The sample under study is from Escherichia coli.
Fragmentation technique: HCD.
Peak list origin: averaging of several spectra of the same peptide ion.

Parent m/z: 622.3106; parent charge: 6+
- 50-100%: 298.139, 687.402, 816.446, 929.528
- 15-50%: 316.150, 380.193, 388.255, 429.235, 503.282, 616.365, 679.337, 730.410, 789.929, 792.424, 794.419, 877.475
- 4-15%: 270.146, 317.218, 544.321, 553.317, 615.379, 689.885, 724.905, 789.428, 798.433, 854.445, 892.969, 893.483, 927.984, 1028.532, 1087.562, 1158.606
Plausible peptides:
1. IHELEGLMMQHAQN(deam)LEFEEAAQIRDQLHQLR [0.55]
Annotated peaks:
* 380.19 = b3
* 553.32 = y4
* 679.34 = b6
* 724.91 = y12(2+)
* 789.43 = y13(2+)
* 789.93 = y13(2+) 13C
* 792.42 = b7